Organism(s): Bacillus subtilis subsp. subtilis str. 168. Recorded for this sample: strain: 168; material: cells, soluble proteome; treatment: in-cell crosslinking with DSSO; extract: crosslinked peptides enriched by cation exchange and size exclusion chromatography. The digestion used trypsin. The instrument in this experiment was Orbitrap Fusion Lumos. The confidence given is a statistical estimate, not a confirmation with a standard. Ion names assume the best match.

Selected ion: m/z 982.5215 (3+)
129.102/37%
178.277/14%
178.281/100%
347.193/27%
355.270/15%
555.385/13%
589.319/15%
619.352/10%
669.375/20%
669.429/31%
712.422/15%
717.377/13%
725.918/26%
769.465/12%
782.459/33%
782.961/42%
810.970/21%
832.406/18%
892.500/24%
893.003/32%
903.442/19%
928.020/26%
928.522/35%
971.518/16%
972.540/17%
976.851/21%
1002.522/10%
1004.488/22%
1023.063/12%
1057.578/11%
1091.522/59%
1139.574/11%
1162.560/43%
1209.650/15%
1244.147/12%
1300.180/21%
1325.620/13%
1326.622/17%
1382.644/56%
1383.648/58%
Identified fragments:
y(1)-H2O 129.102
y(3) 347.193
b(3) 355.270
b(5) 555.385
y(5) 589.319
b(12)(2+) 669.375
b(6) 669.429
y(6) 717.377
b(13)(2+) 725.918
b(14)(2+) 782.459
b(14)(2+) iso1 782.961
b(15)(2+) 810.970
y(7) 832.406
b(16)(2+) 892.500
b(16)(2+) iso1 893.003
y(8) 903.442
b(17)(2+) 928.020
b(17)(2+) iso1 928.522
p-NH3(3+) 976.851
y(9) 1004.488
b(20)(2+) 1057.578
y(10) 1091.522
y(11) 1162.560
b(24)(2+) 1300.180
y(12) 1325.620
y(12) iso1 1326.622
y(13) 1382.644
y(13) iso1 1383.648
Rank 1: KIISINPANKEEIIGYASTADQELAEK
Reliability: 99%
Competing matches: -
Formula: C129H213N33O45; Monoisotopic mass: 2944.5393 Da; Error: +1.1 ppm; Matched intensity: 76%; Protein match: 1-pyrroline-5-carboxylate dehydrogenase (rocA, P39634); Protein positions: 51-77; Species: Bacillus subtilis; Precursor neutral mass: 2944.543 Da; Order not fixed by the main ion series: K1-I3, S4-I5, P7-E12, E23-L24, A25-K27